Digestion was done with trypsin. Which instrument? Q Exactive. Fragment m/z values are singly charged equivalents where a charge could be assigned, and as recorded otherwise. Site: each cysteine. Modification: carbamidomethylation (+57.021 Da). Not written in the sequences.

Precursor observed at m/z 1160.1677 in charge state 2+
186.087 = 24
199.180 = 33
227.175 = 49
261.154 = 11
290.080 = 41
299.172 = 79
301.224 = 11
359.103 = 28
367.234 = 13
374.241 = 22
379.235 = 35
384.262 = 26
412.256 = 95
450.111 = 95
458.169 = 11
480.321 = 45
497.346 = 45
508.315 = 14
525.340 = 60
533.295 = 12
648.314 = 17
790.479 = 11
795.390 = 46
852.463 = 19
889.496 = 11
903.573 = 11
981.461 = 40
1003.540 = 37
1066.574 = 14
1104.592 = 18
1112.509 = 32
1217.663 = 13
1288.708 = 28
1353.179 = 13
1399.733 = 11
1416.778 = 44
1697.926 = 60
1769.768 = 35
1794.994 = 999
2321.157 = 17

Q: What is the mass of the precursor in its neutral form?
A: It is 2318.321 Da, since (m/z − 1.00728) × 2 gives that value.

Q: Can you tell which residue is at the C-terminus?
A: K = lysine.

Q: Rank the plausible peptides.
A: LLGQLPPAIQALTGTDLSGVLNK (high)

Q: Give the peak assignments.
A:
  261.154 y2
  374.241 y3
  1003.540 y10
  1104.592 y11
  1217.663 y12
  1288.708 y13
  1416.778 y14
  1697.926 y17
  1794.994 y18
  227.175 b2
  412.256 b4
  525.340 b5
  790.479 b8
  903.573 b9
  1399.733 y14-NH3
  889.496 y18-NH3 2+
  508.315 b5-NH3
  199.180 a2
  384.262 a4
  497.346 a5
  186.087 internal-GQ
  299.172 internal-LGQ
  379.235 internal-LPPA

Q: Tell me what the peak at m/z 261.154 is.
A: It is y2 at m/z 261.154: the last 2 residues (NK), charge 1+.

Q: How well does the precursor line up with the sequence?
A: The calculated m/z equals 1160.1677; accordingly, the error equals 0.0 ppm.

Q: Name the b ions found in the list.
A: b2, b4, b5, b8 and b9.